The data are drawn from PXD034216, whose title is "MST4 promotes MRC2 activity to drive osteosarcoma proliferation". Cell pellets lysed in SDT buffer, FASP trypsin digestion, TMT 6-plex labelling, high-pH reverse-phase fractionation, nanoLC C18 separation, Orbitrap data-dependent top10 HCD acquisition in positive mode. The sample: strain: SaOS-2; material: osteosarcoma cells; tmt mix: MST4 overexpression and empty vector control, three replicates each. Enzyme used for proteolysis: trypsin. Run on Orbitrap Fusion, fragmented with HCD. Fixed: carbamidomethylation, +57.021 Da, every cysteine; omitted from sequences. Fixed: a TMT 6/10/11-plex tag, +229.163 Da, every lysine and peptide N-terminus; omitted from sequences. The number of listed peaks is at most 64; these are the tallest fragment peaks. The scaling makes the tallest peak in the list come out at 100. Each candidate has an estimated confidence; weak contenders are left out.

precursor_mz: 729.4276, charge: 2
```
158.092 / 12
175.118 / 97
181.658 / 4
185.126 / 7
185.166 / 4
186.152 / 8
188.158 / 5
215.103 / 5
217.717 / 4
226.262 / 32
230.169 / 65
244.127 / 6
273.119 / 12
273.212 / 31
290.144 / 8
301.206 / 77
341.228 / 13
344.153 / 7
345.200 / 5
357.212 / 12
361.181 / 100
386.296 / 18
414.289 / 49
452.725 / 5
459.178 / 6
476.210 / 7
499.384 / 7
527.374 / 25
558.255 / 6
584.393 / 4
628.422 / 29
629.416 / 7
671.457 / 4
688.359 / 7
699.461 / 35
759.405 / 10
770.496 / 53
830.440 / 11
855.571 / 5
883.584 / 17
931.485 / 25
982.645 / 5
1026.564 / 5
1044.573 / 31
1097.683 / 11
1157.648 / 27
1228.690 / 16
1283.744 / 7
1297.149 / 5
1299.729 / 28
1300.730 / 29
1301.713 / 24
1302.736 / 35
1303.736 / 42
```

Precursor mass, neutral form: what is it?
In daltons, 1456.841, from (m/z − 1.00728) × 2.

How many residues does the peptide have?
It contains 12 residues.

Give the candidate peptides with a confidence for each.
AILTAAIVDADR 0.99

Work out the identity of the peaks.
y1 (175.118); y2 (290.144); y3 (361.181); y4 (476.210); y6 (688.359); y7 (759.405); y8 (830.440); y9 (931.485); y10 (1044.573); y11 (1157.648); b1 (301.206); b2 (414.289); b3 (527.374); b4 (628.422); b5 (699.461); b6 (770.496); b7 (883.584); b8 (982.645); b9 (1097.683); b11 (1283.744); y1-NH3 (158.092); y2-NH3 (273.119); y3-NH3 (344.153); y4-NH3 (459.178); y5-NH3 (558.255); y10-H2O (1026.564); a1 (273.212); a2 (386.296); a3 (499.384); internal AI (185.126); internal VD (215.103); internal TAA (244.127); internal LTAA (357.212); whole tag (230.169)

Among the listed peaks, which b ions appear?
b1, b2, b3, b4, b5, b6, b7, b8, b9 and b11.

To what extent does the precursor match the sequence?
By calculation the m/z is 729.4299, which means an error of -3.1 ppm.

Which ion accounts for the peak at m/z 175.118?
What appears at m/z 175.118 is y1, namely the last residue (R), charge 1+.